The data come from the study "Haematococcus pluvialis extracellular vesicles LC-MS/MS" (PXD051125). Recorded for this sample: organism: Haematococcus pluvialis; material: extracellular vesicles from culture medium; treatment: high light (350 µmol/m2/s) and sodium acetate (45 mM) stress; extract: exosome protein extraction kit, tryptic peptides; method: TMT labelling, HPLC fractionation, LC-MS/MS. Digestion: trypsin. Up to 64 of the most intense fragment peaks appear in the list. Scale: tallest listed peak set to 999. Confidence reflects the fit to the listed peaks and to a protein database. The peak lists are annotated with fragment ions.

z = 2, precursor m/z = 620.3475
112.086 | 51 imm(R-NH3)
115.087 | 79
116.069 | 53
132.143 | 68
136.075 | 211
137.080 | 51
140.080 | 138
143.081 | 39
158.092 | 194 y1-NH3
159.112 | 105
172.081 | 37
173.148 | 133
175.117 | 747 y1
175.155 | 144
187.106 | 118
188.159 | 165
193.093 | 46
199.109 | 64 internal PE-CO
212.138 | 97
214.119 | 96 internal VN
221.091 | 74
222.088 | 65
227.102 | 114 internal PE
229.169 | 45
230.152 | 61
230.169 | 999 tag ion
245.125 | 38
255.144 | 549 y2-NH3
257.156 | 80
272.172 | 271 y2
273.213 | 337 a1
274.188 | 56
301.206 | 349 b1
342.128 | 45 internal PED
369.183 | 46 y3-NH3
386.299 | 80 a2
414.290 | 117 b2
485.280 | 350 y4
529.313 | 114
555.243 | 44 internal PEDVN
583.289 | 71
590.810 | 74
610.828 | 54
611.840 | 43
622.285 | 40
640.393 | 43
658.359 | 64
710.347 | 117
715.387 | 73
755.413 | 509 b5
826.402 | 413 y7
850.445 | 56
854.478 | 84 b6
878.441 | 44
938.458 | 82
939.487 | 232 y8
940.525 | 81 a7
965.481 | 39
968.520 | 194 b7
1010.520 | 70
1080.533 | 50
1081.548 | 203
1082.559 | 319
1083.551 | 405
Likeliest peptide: [TMT6plex]-ALPEDVNPR, confident, 99%
Calculated mass: 1238.6822 Da | Share of listed intensity explained: 61% | Cleavages seen: 6 of 8 | Order not fixed by the main ion series: P3-D5